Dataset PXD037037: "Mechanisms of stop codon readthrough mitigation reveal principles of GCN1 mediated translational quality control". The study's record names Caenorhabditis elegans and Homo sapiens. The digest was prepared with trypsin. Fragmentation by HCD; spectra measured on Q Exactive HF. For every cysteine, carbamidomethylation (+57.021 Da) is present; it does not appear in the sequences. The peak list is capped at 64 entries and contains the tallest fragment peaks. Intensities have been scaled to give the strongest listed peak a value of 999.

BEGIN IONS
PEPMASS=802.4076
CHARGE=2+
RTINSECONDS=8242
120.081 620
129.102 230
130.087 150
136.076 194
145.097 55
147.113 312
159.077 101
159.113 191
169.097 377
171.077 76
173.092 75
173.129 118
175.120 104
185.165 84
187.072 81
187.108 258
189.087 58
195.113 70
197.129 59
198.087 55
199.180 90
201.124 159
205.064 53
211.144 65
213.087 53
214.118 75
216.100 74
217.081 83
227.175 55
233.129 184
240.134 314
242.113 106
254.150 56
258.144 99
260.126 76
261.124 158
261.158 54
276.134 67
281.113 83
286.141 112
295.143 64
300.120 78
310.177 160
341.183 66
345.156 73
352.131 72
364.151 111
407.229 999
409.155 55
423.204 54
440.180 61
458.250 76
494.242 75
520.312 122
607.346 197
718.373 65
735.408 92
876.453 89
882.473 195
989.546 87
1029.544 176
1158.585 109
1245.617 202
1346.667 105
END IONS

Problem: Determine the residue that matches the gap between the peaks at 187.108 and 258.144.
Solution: They sit 71.036 apart, and that matches alanine (A) (residue mass 71.037).

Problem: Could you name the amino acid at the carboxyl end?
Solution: Lysine [K].

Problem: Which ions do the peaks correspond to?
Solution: y1 +K = 147.113 | y2 +Y = 310.177 | y3 +P = 407.229 | y4 +L = 520.312 | y5 +S = 607.346 | y6 +Q = 735.408 | y7 +F = 882.473 | y8 +F = 1029.544 | y9 +E = 1158.585 | y10 +S = 1245.617 | y11 +T = 1346.667 | b2 +VS = 187.108 | b3 +A = 258.144 | y1-H2O = 129.102 | y1-NH3 = 130.087 | y6-NH3 = 718.373 | b2-H2O = 169.097 | b3-H2O = 240.134 | b4-H2O = 341.183 | a2 = 159.113 | int AT-CO = 145.097 | int SA = 159.077 | int TS-H2O = 171.077 | int AT = 173.092 | int SL-CO = 173.129 | int TS = 189.087 | int QS-H2O = 198.087 | int SL = 201.124 | int LP = 211.144 | int QS = 216.100 | int SE = 217.081 | int PY-CO = 233.129 | int SAT-H2O = 242.113 | int SAT = 260.126 | int PY = 261.124 | int FQ = 276.134 | int FF = 295.143 | int SEF = 364.151 | int FFQ = 423.204 | immonium F = 120.081 | immonium Y = 136.076

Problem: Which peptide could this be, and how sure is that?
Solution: VSATSEFFQSLPYK
Confidence in the match: 99%

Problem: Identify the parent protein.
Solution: Serine hydroxymethyltransferase (mel-32, P50432, Caenorhabditis elegans), residues 186 to 199.